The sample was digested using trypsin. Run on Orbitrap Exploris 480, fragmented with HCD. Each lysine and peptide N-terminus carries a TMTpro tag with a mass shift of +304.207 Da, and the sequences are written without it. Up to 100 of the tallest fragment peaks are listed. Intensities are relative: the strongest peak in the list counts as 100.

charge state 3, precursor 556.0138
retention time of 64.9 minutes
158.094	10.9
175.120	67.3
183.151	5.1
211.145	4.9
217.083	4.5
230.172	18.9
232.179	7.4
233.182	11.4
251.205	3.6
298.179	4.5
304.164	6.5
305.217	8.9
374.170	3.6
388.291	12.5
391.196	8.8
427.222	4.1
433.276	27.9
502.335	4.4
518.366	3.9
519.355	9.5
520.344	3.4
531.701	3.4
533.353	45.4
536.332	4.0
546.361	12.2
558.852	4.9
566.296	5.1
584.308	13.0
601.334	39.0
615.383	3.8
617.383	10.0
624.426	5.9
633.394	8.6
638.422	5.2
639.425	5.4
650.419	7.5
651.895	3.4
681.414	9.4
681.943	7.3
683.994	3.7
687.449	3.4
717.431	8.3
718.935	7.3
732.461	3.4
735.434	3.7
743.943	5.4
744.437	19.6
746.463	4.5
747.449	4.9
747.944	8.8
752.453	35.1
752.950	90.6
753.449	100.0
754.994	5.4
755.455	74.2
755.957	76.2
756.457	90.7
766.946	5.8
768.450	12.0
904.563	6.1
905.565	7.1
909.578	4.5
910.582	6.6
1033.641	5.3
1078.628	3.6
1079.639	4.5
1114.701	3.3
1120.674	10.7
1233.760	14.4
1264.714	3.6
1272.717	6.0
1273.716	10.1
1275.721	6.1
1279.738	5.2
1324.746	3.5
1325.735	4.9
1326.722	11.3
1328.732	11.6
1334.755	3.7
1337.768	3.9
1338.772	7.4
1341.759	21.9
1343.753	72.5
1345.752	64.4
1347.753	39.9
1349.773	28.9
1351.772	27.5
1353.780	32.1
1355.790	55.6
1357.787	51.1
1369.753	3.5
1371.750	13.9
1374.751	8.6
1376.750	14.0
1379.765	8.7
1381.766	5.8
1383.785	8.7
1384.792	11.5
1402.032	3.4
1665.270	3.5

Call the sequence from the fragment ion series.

The precursor m/z of 556.0138 at charge 3+ translates to a neutral mass of 1665.020 Da.

The y ions, taken from the C-terminus, build up from water plus a proton (19.018):
y1 175.120: +156.102 = R
y2 304.164: +129.044 = E
y3 391.196: +87.032 = S
y5 601.334: +210.138 = a gap consistent with L/I + P
y6 1033.641: +432.307 = K(+304.21)
y7 1120.674: +87.033 = S
y8 1233.760: +113.086 = L/I
Last y ion to MH+: 432.27 = Q with the terminal +304.21

b ladder as read from the N-terminus, with a proton (1.007) as the base:
b1 433.276: +432.269 = Q with the terminal +304.21
b2 546.361: +113.085 = L/I
b3 633.394: +87.033 = S

That gives QLSK[210.138 Da]SER; these steps do not settle the rest. L is written for L/I.

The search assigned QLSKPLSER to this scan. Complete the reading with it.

PL accounts for the 210.138 gap (calc. 210.137).
Its calculated mass is 1665.007 Da, and the precursor gives 1665.020.

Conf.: 0.99
Peaks accounted for: y1-NH3 at 158.094 | y1 at 175.120 | y2 at 304.164 | tag ion at 305.217 | y3-NH3 at 374.170 | y3 at 391.196 | b1 at 433.276 | a2 at 518.366 | b4++ at 533.353 | b2 at 546.361 | y5-NH3 at 584.308 | y5 at 601.334 | b3-H2O at 615.383 | y8++ at 617.383 | b3 at 633.394 | b6++ at 638.422 | b7++ at 681.943 | b8++ at 746.463 | y6 at 1033.641 | y7 at 1120.674 | y8 at 1233.760